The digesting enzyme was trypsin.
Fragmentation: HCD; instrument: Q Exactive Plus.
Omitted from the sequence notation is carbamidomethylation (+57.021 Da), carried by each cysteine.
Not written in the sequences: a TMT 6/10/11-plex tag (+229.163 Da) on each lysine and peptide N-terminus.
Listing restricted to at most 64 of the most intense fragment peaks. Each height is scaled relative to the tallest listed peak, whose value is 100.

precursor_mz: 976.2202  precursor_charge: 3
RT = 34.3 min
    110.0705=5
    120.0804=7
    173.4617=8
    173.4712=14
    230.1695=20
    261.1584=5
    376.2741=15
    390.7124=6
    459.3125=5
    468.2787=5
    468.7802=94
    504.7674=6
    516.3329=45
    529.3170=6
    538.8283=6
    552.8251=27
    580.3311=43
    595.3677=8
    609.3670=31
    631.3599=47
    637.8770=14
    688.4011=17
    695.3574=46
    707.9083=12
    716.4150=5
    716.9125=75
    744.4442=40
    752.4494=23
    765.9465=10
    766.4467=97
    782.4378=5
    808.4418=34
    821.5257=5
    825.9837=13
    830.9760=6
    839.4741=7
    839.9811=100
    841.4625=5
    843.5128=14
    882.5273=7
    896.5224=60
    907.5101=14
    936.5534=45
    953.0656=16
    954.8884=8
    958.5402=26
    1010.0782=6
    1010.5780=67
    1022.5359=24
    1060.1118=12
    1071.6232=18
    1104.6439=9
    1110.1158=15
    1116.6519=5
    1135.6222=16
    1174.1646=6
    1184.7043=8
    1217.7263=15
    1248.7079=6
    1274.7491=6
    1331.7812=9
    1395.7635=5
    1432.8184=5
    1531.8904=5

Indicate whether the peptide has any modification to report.
Yes, this peptide has deamidation on N18 and oxidation on M20.

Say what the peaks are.
- 376.2741: y1 +K
- 580.3311: y3 +GM[+15.9949]
- 695.3574: y4 +N[+0.9840]
- 808.4418: y5 +L
- 907.5101: y6 +V
- 1022.5359: y7 +D
- 1135.6222: y8 +L
- 1248.7079: y9 +L
- 1395.7635: y10 +F
- 821.5257: b3 +SFK
- 936.5534: b4 +D
- 468.7802: b4++
- 1104.6439: b6 +PA
- 552.8251: b6++
- 1217.7263: b7 +I
- 609.3670: b7++
- 1274.7491: b8 +G
- 637.8770: b8++
- 688.4011: b9++ +T
- 1432.8184: b10 +G
- 716.9125: b10++
- 1531.8904: b11 +V
- 766.4467: b11++
- 839.9811: b12++ +F
- 896.5224: b13++ +L
- 953.0656: b14++ +L
- 1010.5780: b15++ +D
- 1060.1118: b16++ +V
- 1116.6519: b17++ +L
- 1174.1646: b18++ +N[+0.9840]
- 459.3125: y2-CH4SO
- 516.3329: y3-CH4SO
- 631.3599: y4-CH4SO
- 744.4442: y5-CH4SO
- 843.5128: y6-CH4SO
- 958.5402: y7-CH4SO
- 1071.6232: y8-CH4SO
- 1184.7043: y9-CH4SO
- 1331.7812: y10-CH4SO
- 707.9083: b10-H2O++
- 830.9760: b12-H2O++
- 954.8884: p-CH4SO+++
- 261.1584: internal FL
- 120.0804: immonium F
- 230.1695: cleaved tag

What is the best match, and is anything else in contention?
* SFKDPAIGTGVFLLDVLN[+0.9840]GM[+15.9949]K (confidence 0.99)

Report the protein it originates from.
Fimbrin (CTHT_0045270, G0S9B9, Chaetomium thermophilum), residues 563 to 583.

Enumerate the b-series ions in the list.
b3, b4, b6, b7, b8, b9, b10, b11, b12, b13, b14, b15, b16, b17 and b18.

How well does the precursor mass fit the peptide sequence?
That is an error of -3.6 ppm, since the calculated m/z is 976.2237.

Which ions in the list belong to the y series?
y1, y3, y4, y5, y6, y7, y8, y9 and y10.